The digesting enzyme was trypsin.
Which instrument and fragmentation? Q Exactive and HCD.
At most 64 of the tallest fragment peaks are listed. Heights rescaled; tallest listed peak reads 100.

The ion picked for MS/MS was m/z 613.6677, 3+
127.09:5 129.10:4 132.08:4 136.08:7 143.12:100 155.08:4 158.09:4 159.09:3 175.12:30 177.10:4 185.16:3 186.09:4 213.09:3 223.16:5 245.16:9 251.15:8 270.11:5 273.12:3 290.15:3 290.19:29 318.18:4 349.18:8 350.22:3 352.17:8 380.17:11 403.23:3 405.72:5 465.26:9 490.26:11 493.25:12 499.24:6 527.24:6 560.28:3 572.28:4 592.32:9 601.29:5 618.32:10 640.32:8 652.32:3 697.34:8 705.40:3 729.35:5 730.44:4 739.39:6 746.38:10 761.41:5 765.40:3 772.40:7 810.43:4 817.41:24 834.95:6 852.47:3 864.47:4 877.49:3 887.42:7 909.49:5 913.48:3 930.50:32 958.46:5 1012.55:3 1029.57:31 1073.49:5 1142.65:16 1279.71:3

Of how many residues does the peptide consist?
Residues: 16.

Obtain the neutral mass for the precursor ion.
Take the m/z, subtract 1.00728, multiply what remains by 3, and you get 1837.981 Da.

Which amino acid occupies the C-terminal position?
Arginine (R).

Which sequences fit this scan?
[Carbamidomethyl]-LFGGQHLVIAQQSLDR
How sure: 0.85

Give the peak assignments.
143.12 a1; 930.50 y8; 1029.57 y9; 175.12 y1; 290.19 a2; 817.41 y7; 1142.65 y10; 490.26 y4; 380.17 internal-GGQH; 746.38 y6; 618.32 y5; 349.18 b6(2+); 697.34 b6; 251.15 internal-HL; 834.95 y15(2+); 405.72 b7(2+); 601.29 y5-NH3; 223.16 internal-HL-CO; 729.35 y6-NH3; 909.49 b8; 761.41 y14(2+); 810.43 b7; 186.09 internal-GQ; 318.18 b2; 158.09 y1-NH3; 1279.71 y11; 273.12 y2-NH3; 290.15 y2; 403.23 y3; 350.22 internal-HLV; 1012.55 y9-NH3; 913.48 y8-NH3; 560.28 b5

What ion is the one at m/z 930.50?
The peak at m/z 930.50 is assigned to y8, which represents the last 8 residues (IAQQSLDR), charge 1+.